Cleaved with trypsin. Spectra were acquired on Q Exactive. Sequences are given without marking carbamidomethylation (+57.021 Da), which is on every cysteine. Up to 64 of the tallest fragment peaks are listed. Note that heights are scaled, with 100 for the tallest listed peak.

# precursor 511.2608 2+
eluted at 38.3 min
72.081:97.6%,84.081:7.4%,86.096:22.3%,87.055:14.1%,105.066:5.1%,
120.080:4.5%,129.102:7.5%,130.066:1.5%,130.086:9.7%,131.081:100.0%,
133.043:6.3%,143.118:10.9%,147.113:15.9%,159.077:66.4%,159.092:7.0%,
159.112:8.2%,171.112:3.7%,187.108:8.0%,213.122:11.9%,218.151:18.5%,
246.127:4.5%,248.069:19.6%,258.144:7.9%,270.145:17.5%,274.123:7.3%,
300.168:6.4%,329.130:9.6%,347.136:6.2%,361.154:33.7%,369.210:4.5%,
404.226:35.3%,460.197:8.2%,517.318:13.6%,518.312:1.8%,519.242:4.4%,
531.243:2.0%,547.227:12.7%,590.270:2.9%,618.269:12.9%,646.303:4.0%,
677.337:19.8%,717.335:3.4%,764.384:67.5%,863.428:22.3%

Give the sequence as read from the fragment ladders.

The precursor, m/z 511.2608 with charge state 2+, has neutral mass 1020.507 Da.

Starting from water plus a proton (19.018), the y series reads from the C-terminus:
y1 147.113: +128.095 = K
y2 218.151: +71.038 = A
y3 404.226: +186.075 = W
y4 517.318: +113.092 = L/I
y5 677.337: +160.019 = C(+57.02)
y6 764.384: +87.047 = S
From the end of the y ladder to the whole peptide (MH+): 257.13 = a gap, perhaps A + W, or E + K, or R + T

b series, reading in from the N-terminus, initial value a proton (1.007):
b2 159.077: +158.070 = a gap, perhaps A + S, or G + T
b3 258.144: +99.067 = V

The steps fix <gap 158.070>VSCLWAK, where a mass stands for residues that they leave open. Each L may be isoleucine.

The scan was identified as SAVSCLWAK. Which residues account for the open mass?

- SA: calculated 158.069, observed 158.070
Total: 1020.506 Da calculated, 1020.507 Da from the precursor.

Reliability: very high, 99%
Fragment ions: 72.081 -> immonium V; 84.081 -> immonium K-NH3; 86.096 -> immonium L/I; 129.102 -> y1-H2O; 130.086 -> y1-NH3; 131.081 -> a2; 133.043 -> immonium C(cam); 143.118 -> AV-CO internal; 147.113 -> y1; 159.077 -> b2; 159.092 -> immonium W; 159.112 -> VS-CO internal; 171.112 -> AV internal; 187.108 -> VS internal; 218.151 -> y2; 246.127 -> CL-CO internal; 248.069 -> SC internal; 258.144 -> b3; 274.123 -> CL internal; 329.130 -> VSC-H2O internal; 347.136 -> VSC internal; 361.154 -> SCL internal; 404.226 -> y3; 517.318 -> y4; 677.337 -> y5; 764.384 -> y6; 863.428 -> y7